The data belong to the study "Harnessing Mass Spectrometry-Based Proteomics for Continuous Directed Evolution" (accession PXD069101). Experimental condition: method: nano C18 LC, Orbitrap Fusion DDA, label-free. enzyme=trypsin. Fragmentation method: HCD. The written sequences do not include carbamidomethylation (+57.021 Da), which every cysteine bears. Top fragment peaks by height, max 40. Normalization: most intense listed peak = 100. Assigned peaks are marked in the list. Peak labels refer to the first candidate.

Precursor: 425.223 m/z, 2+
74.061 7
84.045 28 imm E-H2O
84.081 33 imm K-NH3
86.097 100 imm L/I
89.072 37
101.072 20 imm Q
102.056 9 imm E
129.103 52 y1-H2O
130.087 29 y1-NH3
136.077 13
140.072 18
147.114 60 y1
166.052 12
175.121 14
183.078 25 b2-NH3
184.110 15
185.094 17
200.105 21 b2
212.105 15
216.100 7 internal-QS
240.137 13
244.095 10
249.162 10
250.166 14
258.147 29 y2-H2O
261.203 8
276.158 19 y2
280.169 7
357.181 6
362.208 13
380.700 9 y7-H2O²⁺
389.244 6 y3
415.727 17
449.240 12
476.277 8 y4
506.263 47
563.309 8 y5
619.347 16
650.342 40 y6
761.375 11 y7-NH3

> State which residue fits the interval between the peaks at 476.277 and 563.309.
With a residue mass of 87.032, serine (S) matches the gap of 87.032.

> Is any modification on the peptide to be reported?
None to report.

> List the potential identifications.
AQSSSIEK (0.99)